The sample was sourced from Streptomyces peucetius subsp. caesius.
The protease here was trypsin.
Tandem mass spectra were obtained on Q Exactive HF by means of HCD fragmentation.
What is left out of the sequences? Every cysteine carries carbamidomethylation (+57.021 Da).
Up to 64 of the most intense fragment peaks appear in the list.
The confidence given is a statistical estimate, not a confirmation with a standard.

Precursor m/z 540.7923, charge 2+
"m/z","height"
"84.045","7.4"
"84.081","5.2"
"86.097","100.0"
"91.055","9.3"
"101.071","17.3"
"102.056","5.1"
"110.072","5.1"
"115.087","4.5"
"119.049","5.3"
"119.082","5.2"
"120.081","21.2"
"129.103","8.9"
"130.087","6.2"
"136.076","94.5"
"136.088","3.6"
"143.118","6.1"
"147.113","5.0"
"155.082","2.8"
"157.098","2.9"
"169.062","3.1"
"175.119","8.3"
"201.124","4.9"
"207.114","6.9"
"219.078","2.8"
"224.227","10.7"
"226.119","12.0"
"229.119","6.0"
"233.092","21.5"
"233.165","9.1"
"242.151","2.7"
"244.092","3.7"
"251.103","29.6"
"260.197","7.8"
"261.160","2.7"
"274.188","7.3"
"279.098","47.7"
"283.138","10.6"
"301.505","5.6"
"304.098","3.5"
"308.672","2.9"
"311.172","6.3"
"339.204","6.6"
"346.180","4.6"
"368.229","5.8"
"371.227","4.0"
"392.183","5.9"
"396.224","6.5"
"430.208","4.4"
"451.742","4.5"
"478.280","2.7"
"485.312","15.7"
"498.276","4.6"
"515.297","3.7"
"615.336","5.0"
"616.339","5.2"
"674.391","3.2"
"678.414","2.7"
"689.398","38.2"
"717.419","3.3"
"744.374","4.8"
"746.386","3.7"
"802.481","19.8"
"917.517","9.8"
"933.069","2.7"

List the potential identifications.
YDLFGPQLK - 0.99

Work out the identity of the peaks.
imm(Q-NH3) at 84.05; imm(K-NH3) at 84.08; imm(L/I) at 86.10; imm(Q) at 101.07; imm(F) at 120.08; y1-H2O at 129.10; y1-NH3 at 130.09; imm(Y) at 136.08; y1 at 147.11; int. GP at 155.08; int. DL-CO at 201.12; int. PQ at 226.12; int. DL at 229.12; int. LF-CO at 233.17; int. QL at 242.15; a2 at 251.10; y2 at 260.20; int. LF at 261.16; b2 at 279.10; int. GPQ at 283.14; int. PQL at 339.20; y3-NH3 at 371.23; b3 at 392.18; int. GPQL at 396.22; int. FGPQ at 430.21; y4 at 485.31; y6 at 689.40; y7 at 802.48; y8 at 917.52

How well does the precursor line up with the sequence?
Error in ppm: +4.5 (calculated m/z 540.7898).

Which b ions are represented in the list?
b2 and b3.